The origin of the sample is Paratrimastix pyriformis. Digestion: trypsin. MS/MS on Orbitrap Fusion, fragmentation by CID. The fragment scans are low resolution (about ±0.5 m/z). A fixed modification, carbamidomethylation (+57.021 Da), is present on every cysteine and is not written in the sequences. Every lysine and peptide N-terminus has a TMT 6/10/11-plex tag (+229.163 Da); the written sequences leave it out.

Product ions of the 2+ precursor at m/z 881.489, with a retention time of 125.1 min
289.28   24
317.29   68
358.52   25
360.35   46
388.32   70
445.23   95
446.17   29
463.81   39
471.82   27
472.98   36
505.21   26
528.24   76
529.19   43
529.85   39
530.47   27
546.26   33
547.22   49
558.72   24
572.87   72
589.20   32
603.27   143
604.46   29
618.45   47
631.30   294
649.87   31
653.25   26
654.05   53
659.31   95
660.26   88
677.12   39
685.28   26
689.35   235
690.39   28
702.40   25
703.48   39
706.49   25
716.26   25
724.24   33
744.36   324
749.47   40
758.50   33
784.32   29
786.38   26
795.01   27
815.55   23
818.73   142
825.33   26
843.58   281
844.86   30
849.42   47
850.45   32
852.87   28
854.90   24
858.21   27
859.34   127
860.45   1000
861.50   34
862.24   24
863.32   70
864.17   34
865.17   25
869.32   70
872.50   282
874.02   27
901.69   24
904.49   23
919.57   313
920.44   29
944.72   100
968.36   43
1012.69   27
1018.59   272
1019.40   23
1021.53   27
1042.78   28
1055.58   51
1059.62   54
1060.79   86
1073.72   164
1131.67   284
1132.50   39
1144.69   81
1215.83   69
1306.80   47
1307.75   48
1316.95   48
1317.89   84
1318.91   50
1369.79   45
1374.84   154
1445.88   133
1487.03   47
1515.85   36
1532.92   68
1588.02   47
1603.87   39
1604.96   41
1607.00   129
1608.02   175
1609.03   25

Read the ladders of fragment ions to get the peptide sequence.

The precursor sits at m/z 881.489 with charge 2+, so the neutral mass is 1760.963 Da.

We read the y series from the C-terminus, starting from water plus a proton (19.018):
y? 618.45: +599.43 = residues not identified by this step
y? 689.35: +70.90 = A
y? 818.73: +129.38 = E
y? 919.57: +100.84 = T
y? 1018.59: +99.02 = V
y? 1131.67: +113.08 = L/I
y? 1317.89: +186.22 = W
y? 1374.84: +56.95 = G
y? 1445.88: +71.04 = A
The whole peptide (MH+) lies 316.09 above the last y ion, matching S with the terminal +229.16

Starting from a proton (1.007), the b series reads from the N-terminus:
b1 317.29: +316.28 = S with the terminal +229.16
b2 388.32: +71.03 = A
b3 445.23: +56.91 = G
b4 631.30: +186.07 = W
b5 744.36: +113.06 = L/I
b6 843.58: +99.22 = V
b7 944.72: +101.14 = T
b8 1073.72: +129.00 = E
b9 1144.69: +70.97 = A
b10 1215.83: +71.14 = A
b11 1316.95: +101.12 = T
b13 1487.03: +170.08 = possibly A + V, or G + L/I
b14 1588.02: +100.99 = T
Delta mass, final b ion to full peptide (MH+ minus water): 155.94 = R

Putting the steps together: SAGWLVTEAAT[170.08]TR. This is not a full sequence. Each L may be isoleucine.

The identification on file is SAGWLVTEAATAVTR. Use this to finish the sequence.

170.08 = AV (calculated 170.106)
Its calculated mass is 1760.962 Da, and the precursor gives 1760.963.

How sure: confident
Annotation: y6 = 618.45 | y7 = 689.35 | y8 = 818.73 | y9 = 919.57 | y10 = 1018.59 | y11 = 1131.67 | y12 = 1317.89 | y12 2+ = 659.31 | y13 = 1374.84 | y14 = 1445.88 | b1 = 317.29 | b2 = 388.32 | b3 = 445.23 | b4 = 631.30 | b5 = 744.36 | b6 = 843.58 | b7 = 944.72 | b8 = 1073.72 | b9 = 1144.69 | b10 = 1215.83 | b11 = 1316.95 | b13 = 1487.03 | b14 = 1588.02 | y5-NH3 = 530.47 | b8-H2O = 1055.58 | b12-H2O = 1369.79 | a1 = 289.28 | a2 = 360.35 | a4 = 603.27 | a6 = 815.55 | precursor-H2O 2+ = 872.50 | y7 isotope = 690.39 | y9 isotope = 920.44 | y10 isotope = 1019.40 | y11 isotope = 1132.50 | y12 isotope = 1318.91